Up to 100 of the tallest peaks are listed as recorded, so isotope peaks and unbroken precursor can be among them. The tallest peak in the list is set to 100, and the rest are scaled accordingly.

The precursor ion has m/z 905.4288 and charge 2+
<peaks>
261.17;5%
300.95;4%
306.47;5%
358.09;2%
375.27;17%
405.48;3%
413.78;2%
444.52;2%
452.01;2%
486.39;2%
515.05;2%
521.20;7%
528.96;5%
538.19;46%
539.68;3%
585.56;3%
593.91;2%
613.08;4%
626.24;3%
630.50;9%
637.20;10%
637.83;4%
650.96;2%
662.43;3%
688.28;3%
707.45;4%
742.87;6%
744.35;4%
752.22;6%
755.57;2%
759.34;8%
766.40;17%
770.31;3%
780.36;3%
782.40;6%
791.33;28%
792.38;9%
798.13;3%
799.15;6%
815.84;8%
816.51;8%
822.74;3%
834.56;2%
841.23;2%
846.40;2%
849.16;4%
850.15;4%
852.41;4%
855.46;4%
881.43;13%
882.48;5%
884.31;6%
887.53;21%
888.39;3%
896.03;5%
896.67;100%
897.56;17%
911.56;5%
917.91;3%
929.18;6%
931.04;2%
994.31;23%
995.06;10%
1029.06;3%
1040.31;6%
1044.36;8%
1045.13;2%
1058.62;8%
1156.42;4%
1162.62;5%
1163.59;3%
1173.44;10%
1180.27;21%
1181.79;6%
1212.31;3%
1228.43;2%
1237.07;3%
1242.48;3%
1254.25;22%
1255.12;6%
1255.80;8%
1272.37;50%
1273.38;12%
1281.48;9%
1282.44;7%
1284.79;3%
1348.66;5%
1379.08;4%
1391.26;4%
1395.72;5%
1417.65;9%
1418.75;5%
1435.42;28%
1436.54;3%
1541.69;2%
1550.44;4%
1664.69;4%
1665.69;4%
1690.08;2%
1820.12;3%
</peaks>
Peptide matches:
* IDWNTWLDEVYNNK - high, 99%
Modifications: none
Calculated monoisotopic mass: 1808.8370 Da
Mass error: +3.4 ppm
Backbone bonds with an ion: 10 of 13
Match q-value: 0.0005
Protein match: Peptide/nickel transport system substrate-binding protein (SAMN02745229_00618, A0A1M5TTC9)
Position in protein: 382-395
Species: Butyrivibrio fibrisolvens
Order not fixed by the main ion series: I1-D2, W3-N4, N13-K14
Annotation: 261.17 y2, 375.27 y3, 538.19 y4, 637.20 y5, 766.40 y6, 881.43 y7, 994.31 y8, 1180.27 y9, 1281.48 y10, 791.33 y12²⁺, 816.51 b6, 1044.36 b8, 1173.44 b9, 1272.37 b10, 1435.42 b11, 358.09 y3-NH3, 521.20 y4-NH3, 613.08 b5-NH3, 798.13 b6-H2O, 799.15 b6-NH3, 1156.42 b9-NH3, 1417.65 b11-H2O, 896.67 precursor-H2O²⁺, 882.48 y7 iso1, 1273.38 b10 iso1, 1282.44 y10 iso1, 1418.75 b11-H2O iso1, 1436.54 b11 iso1

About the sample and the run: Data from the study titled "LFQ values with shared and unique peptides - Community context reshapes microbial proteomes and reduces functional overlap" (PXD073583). Cell pellets sonicated, proteins separated by SDS-PAGE with in-gel digestion, or S-Trap plus basic pH reversed-phase fractionation for pairwise pellets; supernatants enriched with StrataClean beads then gel. C18 nanoLC, CID data-dependent MS/MS on LTQ Orbitrap, Velos Pro or Elite. The peptides come from proteins digested with trypsin. MS/MS fragmentation: CID. The fragment scans are low resolution (about ±0.5 m/z).